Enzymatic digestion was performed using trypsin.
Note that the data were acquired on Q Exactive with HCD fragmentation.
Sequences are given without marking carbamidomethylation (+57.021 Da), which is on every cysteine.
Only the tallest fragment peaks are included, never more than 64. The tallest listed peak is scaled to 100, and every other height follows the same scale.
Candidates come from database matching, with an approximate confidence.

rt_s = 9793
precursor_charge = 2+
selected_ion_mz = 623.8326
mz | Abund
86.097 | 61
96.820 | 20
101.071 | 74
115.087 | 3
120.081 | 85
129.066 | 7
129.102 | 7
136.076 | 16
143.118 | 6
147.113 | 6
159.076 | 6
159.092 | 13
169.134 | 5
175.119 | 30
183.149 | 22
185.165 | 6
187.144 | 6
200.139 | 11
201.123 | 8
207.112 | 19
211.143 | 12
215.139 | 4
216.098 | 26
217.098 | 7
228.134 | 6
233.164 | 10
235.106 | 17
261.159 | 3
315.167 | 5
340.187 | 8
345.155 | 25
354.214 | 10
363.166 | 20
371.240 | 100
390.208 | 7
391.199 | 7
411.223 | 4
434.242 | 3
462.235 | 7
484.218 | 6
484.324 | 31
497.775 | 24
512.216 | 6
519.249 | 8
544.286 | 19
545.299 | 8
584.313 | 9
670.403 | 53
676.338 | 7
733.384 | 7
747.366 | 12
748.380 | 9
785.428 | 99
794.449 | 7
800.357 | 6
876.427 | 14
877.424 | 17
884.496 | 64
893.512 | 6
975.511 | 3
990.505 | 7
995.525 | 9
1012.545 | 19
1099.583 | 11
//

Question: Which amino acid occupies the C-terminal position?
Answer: Residue: arginine (R).

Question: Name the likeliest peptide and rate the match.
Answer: FSQVDWIPVR (confidence 0.99)

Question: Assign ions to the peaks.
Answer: 86.10: immonium L/I; 101.07: immonium Q; 120.08: immonium F; 159.09: immonium W; 175.12: y1; 183.15: int. IP-CO; 200.14: int. QV-CO; 207.11: a2; 211.14: int. IP; 216.10: int. SQ; 217.10: b2-H2O; 228.13: int. QV; 235.11: b2; 315.17: int. SQV; 345.16: b3-H2O; 354.21: y3-NH3; 363.17: b3; 371.24: y3; 434.24: y7-NH3++; 462.24: b4; 484.32: y4; 497.78: y8-H2O++; 670.40: y5; 785.43: y6; 876.43: b7; 884.50: y7; 995.53: y8-NH3; 1099.58: y9

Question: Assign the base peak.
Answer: Peak at m/z 371.240, assigned y3: the last 3 residues (PVR), charge 1+.

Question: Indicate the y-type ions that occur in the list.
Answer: y1, y3, y4, y5, y6, y7 and y9.